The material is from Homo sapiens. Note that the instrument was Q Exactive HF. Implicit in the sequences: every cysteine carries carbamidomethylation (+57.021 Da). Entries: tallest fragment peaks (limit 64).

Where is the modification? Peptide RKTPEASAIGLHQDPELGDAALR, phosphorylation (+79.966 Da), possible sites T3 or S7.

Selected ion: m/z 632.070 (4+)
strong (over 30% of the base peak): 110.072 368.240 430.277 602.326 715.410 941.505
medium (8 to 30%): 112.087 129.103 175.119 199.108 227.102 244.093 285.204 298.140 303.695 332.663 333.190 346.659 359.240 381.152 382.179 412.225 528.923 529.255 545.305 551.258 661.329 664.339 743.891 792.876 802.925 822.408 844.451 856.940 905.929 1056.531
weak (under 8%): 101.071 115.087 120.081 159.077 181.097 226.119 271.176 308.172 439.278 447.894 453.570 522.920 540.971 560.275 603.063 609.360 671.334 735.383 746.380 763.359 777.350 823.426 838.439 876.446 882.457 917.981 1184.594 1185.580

The peptide is RKT(ph)PEASAIGLHQDPELGDAALR, with the modification on T3. T3 accounts for b5++ at 346.659 and b6++ at 382.179, which S7 cannot do.

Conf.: 0.99
Explained peaks: 941.505 y9; 602.326 y6; 110.072 immonium H; 430.277 y4; 368.240 b3-H3PO4; 715.410 y7; 175.119 y1; 529.255 b14+++ isotope; 528.923 b14+++; 227.102 internal PE; 792.876 b14++; 545.305 y5; 285.204 b2; 905.929 b16++; 1056.531 y10; 743.891 b14-H3PO4++; 856.940 b16-H3PO4++; 381.152 internal HQD; 359.240 y3; 382.179 b6++; 844.451 y8; 333.190 b6-H3PO4++; 199.108 internal PE-CO; 661.329 y12++; 244.093 internal QD; 346.659 b5++; 112.087 immonium R-NH3; 802.925 y15++; 412.225 b8-H3PO4++; 298.140 internal PEA; 1184.594 y11; 271.176 y2-NH3; 447.894 b12+++; 746.380 y14++; 101.071 immonium Q; 838.439 y16++; 308.172 internal GLH; 1185.580 y11 isotope; 159.077 internal AS; 671.334 b12++